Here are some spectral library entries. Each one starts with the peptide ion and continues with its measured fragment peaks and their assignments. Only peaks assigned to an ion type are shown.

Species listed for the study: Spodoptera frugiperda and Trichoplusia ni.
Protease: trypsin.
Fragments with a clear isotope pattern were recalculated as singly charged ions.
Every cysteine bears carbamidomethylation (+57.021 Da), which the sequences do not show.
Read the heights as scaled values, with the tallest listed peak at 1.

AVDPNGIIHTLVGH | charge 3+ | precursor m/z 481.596
peak 110.07 0.448 (Imm-H)
peak 143.12 1.000 (a2+)
peak 156.08 0.474 (y1+)
peak 171.11 0.299 (b2+)
peak 213.10 0.245 (y2+)
peak 269.13 0.077 (internal PNG)
peak 285.16 0.040 (internal NGI)
peak 286.14 0.074 (b3+)
peak 312.17 0.089 (y3+)
peak 352.20 0.054 (internal IHT)
peak 382.21 0.035 (internal PNGI)
peak 384.15 0.098 (internal DPNG)
peak 425.25 0.061 (y4+)
peak 451.27 0.023 (internal HTLV)
peak 473.78 0.036 (y9++)
peak 508.29 0.042 (y5-H2O+)
peak 526.30 0.098 (y5+)
peak 579.33 0.046 (y11++)
peak 663.36 0.099 (y6+)
peak 776.44 0.111 (y7+)
peak 946.56 0.042 (y9+)
peak 1060.60 0.024 (y10+)
peak 1157.65 0.038 (y11+)
Confidence in the match: very high

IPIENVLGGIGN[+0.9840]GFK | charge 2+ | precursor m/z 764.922
peak 120.08 0.244 (Imm-F)
peak 129.10 0.202 (y1-H2O+)
peak 130.09 0.112 (y1-NH3+)
peak 147.11 0.255 (y1+)
peak 171.11 0.037 (internal LG)
peak 183.15 1.000 (a2+)
peak 186.12 0.033 (internal NV-CO)
peak 211.14 0.775 (b2+)
peak 214.12 0.044 (internal NV)
peak 215.14 0.056 (internal IE-CO)
peak 228.13 0.043 (internal LGG)
peak 243.13 0.051 (internal IE)
peak 244.09 0.072 (internal EN)
peak 294.18 0.120 (y2+)
peak 324.23 0.086 (b3+)
peak 327.20 0.046 (internal NVL)
peak 340.19 0.350 (internal PIE)
peak 343.16 0.109 (internal ENV)
peak 351.20 0.524 (y3+)
peak 357.18 0.062 (internal IEN)
peak 425.28 0.031 (a4+)
peak 448.22 0.031 (y4-H2O+)
peak 453.27 0.086 (b4+)
peak 454.23 0.326 (internal PIEN)
peak 466.23 0.290 (y4+)
peak 523.25 0.419 (y5+)
peak 550.29 0.033 (b5-NH3+)
peak 553.30 0.263 (internal PIENV)
peak 567.31 0.114 (b5+)
peak 636.33 0.076 (y6+)
peak 638.39 0.119 (a6+)
peak 649.36 0.054 (b6-NH3+)
peak 666.38 0.148 (b6+)
peak 693.36 0.182 (y7+)
peak 750.38 0.630 (y8+)
peak 863.46 0.594 (y9+)
peak 893.51 0.027 (b9+)
peak 962.53 0.145 (y10+)
peak 1059.55 0.036 (y11-NH3+)
peak 1076.57 0.218 (y11+)
peak 1187.60 0.132 (y12-H2O+)
peak 1205.62 0.299 (y12+)
peak 1318.70 0.141 (y13+)
peak 1415.75 0.128 (y14+)
peak 1528.85 0.359 (precursor+)
Confidence in the match: very high

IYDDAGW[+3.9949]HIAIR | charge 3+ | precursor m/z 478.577
peak 110.07 0.528 (Imm-H)
peak 136.08 1.000 (Imm-Y)
peak 158.09 0.042 (y1-NH3+)
peak 159.09 0.039 (Imm-W)
peak 175.12 0.312 (y1+)
peak 249.16 0.165 (a2+)
peak 288.20 0.063 (y2+)
peak 359.24 0.179 (y3+)
peak 385.16 0.031 (internal GW[+3.9949]H)
peak 394.12 0.054 (internal YDD)
peak 472.32 0.141 (y4+)
peak 579.29 0.027 (y10++)
peak 609.38 0.333 (y5+)
peak 652.31 0.099 (y11-NH3++)
peak 799.46 0.049 (y6+)
peak 856.48 0.198 (y7+)
peak 927.52 0.148 (y8+)
peak 1042.54 0.064 (y9+)
peak 1157.57 0.026 (y10+)
Confidence in the match: high

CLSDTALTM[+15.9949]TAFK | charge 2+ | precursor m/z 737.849
peak 120.08 0.123 (Imm-F)
peak 129.10 0.103 (y1-H2O+)
peak 130.09 0.056 (y1-NH3+)
peak 133.04 0.161 (a1+)
peak 147.11 0.087 (y1+)
peak 246.13 1.000 (a2+)
peak 274.12 0.185 (b2+)
peak 294.18 0.077 (y2+)
peak 298.14 0.067 (internal LSD-H2O)
peak 316.15 0.090 (internal LSD)
peak 361.15 0.096 (b3+)
peak 365.22 0.052 (y3+)
peak 375.15 0.022 (internal SDTA)
peak 387.22 0.037 (internal TALT)
peak 466.27 0.074 (y4+)
peak 476.18 0.018 (b4+)
peak 491.26 0.054 (y9-H2O++)
peak 549.30 0.047 (y5-CH4SO+)
peak 613.30 0.039 (y5+)
peak 650.35 0.084 (y6-CH4SO+)
peak 714.35 0.079 (y6+)
peak 763.44 0.064 (y7-CH4SO+)
peak 827.43 0.056 (y7+)
peak 834.47 0.057 (y8-CH4SO+)
peak 898.47 0.043 (y8+)
peak 935.52 0.052 (y9-CH4SO+)
peak 999.52 0.036 (y9+)
peak 1050.55 0.043 (y10-CH4SO+)
peak 1114.55 0.029 (y10+)
peak 1137.58 0.157 (y11-CH4SO+)
peak 1201.57 0.074 (y11+)
Confidence in the match: very high

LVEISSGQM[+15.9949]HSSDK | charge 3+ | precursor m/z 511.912
peak 110.07 0.096 (Imm-H)
peak 129.10 0.195 (y1-H2O+)
peak 130.09 0.159 (y1-NH3+)
peak 147.08 0.067 (internal SS-CO)
peak 147.11 0.236 (y1+)
peak 157.06 0.033 (internal SS-H2O)
peak 173.13 0.037 (internal IS-CO)
peak 175.07 0.052 (internal SS)
peak 183.11 0.022 (internal IS-H2O)
peak 185.16 1.000 (a2+)
peak 186.09 0.021 (internal GQ)
peak 201.12 0.118 (internal IS)
peak 213.16 0.314 (b2+)
peak 215.14 0.555 (internal EI-CO)
peak 225.10 0.023 (internal HS)
peak 225.12 0.061 (internal EI-H2O)
peak 229.12 0.128 (internal VE)
peak 243.13 0.073 (internal EI)
peak 262.14 0.058 (y2+)
peak 273.12 0.019 (internal SGQ)
peak 342.20 0.071 (b3+)
peak 349.17 0.067 (y3+)
peak 427.16 0.023 (internal HSSD)
peak 436.20 0.126 (y4+)
peak 487.70 0.015 (y9-H2O++)
peak 531.22 0.025 (y10-H2O++)
peak 555.25 0.022 (y5-H2O+)
peak 573.26 0.115 (y5+)
peak 656.30 0.076 (y6-CH4SO+)
peak 720.29 0.054 (y6+)
peak 784.36 0.016 (y7-CH4SO+)
peak 831.33 0.025 (y7-NH3+)
peak 841.38 0.135 (y8-CH4SO+)
peak 905.38 0.163 (y8+)
peak 928.41 0.150 (y9-CH4SO+)
peak 975.39 0.020 (y9-NH3+)
peak 992.41 0.193 (y9+)
peak 1015.44 0.279 (y10-CH4SO+)
peak 1061.43 0.024 (y10-H2O+)
peak 1079.44 0.331 (y10+)
peak 1128.52 0.027 (y11-CH4SO+)
peak 1192.52 0.039 (y11+)
peak 1303.55 0.040 (y12-H2O+)
Confidence in the match: very high

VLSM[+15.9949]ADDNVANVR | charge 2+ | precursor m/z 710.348
peak 158.09 0.041 (y1-NH3+)
peak 175.12 0.348 (y1+)
peak 185.16 0.714 (a2+)
peak 213.16 0.334 (b2+)
peak 274.19 0.122 (y2+)
peak 282.18 0.120 (b3-H2O+)
peak 300.19 0.115 (b3+)
peak 306.11 0.093 (internal SM[+15.9949]A)
peak 371.20 0.042 (y3-NH3+)
peak 388.23 0.173 (y3+)
peak 421.14 0.041 (internal SM[+15.9949]AD)
peak 459.27 0.473 (y4+)
peak 558.33 0.158 (y5+)
peak 672.38 0.429 (y6+)
peak 787.40 0.437 (y7+)
peak 902.43 0.623 (y8+)
peak 973.47 1.000 (y9+)
peak 1056.51 0.218 (y10-CH4SO+)
peak 1120.50 0.042 (y10+)
peak 1143.54 0.743 (y11-CH4SO+)
peak 1207.54 0.205 (y11+)
Confidence in the match: very high